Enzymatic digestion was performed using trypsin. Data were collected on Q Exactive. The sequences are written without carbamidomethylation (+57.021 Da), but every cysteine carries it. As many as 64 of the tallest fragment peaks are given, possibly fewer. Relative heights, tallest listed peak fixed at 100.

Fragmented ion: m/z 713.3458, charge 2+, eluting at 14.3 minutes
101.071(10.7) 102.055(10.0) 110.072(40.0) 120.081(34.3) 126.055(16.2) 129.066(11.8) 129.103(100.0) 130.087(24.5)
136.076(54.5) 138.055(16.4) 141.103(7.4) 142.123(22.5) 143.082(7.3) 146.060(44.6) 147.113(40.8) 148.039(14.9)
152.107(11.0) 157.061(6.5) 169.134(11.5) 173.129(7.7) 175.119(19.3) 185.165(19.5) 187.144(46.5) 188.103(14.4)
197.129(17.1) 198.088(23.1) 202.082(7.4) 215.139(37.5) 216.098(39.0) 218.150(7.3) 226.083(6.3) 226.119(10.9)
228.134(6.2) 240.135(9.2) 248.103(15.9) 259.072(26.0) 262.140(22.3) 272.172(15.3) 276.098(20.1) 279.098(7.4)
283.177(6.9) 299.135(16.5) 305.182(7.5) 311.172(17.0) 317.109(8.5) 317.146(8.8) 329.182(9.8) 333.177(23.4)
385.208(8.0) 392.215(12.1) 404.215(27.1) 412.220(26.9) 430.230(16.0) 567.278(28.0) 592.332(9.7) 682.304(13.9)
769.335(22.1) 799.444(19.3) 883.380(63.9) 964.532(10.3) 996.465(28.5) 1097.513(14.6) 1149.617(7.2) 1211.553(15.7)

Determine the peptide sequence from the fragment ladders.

The precursor, m/z 713.3458 with charge state 2+, has neutral mass 1424.677 Da.

y fragments, read from the C-terminus, starting with one water and one proton (19.018):
y1 147.113: +128.095 = K
y2 262.140: +115.027 = D
y3 333.177: +71.037 = A
y4 404.215: +71.038 = A
y5 567.278: +163.063 = Y
y6 682.304: +115.026 = D
y7 769.335: +87.031 = S
y8 883.380: +114.045 = N
y9 996.465: +113.085 = L/I
y10 1097.513: +101.048 = T
y11 1211.553: +114.040 = N
What remains between the final y ion and the whole peptide (MH+)? 214.13 = maybe L/I + T; order not shown

Series: b; read from: N-terminus; start: a proton (1.007):
b2 215.139: +214.132 = maybe L/I + T; order not shown
b3 329.182: +114.043 = N
b4 430.230: +101.048 = T

So far the sequence reads (214.132 Da)NTLNSDYAADK, with masses in place of the unread parts. L stands for leucine or isoleucine, which have the same mass.

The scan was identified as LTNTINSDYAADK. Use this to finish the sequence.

LT weighs 214.132, for the gap of 214.132.
Peptide mass: 1424.678 Da (calculated).

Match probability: 99%
Peak identities: 129.103 -> y_1-18; 130.087 -> y_1-17; 136.076 -> Y immonium; 143.082 -> internal AA; 147.113 -> y_1; 187.144 -> a_2; 188.103 -> internal TN-28; 197.129 -> b_2-18; 198.088 -> internal TN-18; 202.082 -> internal NS; 215.139 -> b_2; 216.098 -> internal TN; 228.134 -> internal IN; 262.140 -> y_2; 279.098 -> internal DY; 299.135 -> internal TNT-18; 311.172 -> b_3-18; 317.109 -> internal NSD; 317.146 -> internal TNT; 329.182 -> b_3; 333.177 -> y_3; 404.215 -> y_4; 412.220 -> b_4-18; 430.230 -> b_4; 567.278 -> y_5; 682.304 -> y_6; 769.335 -> y_7; 883.380 -> y_8; 996.465 -> y_9; 1097.513 -> y_10; 1211.553 -> y_11